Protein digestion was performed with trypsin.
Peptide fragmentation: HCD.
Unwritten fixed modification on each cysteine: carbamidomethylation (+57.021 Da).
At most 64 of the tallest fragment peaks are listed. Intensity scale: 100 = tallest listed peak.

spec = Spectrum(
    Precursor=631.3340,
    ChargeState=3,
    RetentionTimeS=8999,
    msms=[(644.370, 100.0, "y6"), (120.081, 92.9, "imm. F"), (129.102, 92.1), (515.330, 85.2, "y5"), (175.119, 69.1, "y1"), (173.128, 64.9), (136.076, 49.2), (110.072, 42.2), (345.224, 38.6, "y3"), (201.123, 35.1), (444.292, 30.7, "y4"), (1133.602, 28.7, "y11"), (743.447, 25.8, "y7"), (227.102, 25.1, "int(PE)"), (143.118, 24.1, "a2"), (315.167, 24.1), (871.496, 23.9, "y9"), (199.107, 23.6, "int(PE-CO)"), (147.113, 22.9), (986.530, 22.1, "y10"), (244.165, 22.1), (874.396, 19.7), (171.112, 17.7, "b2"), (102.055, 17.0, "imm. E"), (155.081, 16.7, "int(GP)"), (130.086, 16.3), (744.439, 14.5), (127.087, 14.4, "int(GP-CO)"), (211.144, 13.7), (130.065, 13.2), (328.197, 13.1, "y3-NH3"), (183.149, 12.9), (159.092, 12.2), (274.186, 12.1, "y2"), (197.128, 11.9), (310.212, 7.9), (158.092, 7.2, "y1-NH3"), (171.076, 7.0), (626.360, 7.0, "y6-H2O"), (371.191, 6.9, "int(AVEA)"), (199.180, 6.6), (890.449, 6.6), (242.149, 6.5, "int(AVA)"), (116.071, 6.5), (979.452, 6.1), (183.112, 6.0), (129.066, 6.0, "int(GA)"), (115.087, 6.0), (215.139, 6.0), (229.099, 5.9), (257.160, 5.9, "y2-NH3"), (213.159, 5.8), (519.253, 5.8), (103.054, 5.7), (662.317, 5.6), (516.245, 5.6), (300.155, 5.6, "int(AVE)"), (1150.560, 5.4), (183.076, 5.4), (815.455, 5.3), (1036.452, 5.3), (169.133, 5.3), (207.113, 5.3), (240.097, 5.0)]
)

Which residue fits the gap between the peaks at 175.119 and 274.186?
Measured gap 99.067 versus residue mass 99.068: a match to valine (V).

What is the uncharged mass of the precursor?
First m/z − 1.00728, then × 3: 1890.980 Da.

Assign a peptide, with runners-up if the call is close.
LGPESFKFDGAVEAVAVR
Estimated confidence: 0.99
Other possibilities: none in contention

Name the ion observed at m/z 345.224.
mz=345.224; ion=y3; description=the last 3 residues (AVR), charge 1+